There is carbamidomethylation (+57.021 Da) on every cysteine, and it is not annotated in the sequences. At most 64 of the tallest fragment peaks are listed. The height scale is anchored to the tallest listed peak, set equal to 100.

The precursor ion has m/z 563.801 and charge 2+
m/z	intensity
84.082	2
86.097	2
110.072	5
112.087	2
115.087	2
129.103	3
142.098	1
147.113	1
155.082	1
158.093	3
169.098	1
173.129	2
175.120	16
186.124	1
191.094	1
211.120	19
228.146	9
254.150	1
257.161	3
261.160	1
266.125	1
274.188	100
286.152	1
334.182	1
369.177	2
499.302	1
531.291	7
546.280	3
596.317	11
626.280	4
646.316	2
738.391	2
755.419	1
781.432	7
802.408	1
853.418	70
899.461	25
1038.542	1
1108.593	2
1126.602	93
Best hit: ARPGVDAADVR (prob. 0.99)
Molecular formula: C46H79N17O16
Monoisotopic mass: 1125.5891 Da
Share of listed intensity explained: 90%
Backbone bonds with an ion: 8 of 10
Observed mass: 1125.587 Da
Identified fragments:
  175.120 y1
  274.188 y2
  531.291 y5
  646.316 y6
  802.408 y8
  899.461 y9
  228.146 b2
  596.317 b6
  334.182 b7++
  738.391 b8
  853.418 b9
  158.093 y1-NH3
  257.161 y2-NH3
  1038.542 y10-NH3
  211.120 b2-NH3
  1126.602 precursor
  155.082 internal PG
  254.150 internal PGV
  369.177 internal PGVD
  112.087 imm(R-NH3)

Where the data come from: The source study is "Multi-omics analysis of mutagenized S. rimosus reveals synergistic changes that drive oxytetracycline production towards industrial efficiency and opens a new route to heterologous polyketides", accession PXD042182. Sample source (organism): Streptomyces rimosus subsp. rimosus. Proteolytic enzyme: trypsin. The measurements were made on Q Exactive HF. The peak lists were processed by MaxQuant, which moves fragments of known charge to their 1+ m/z.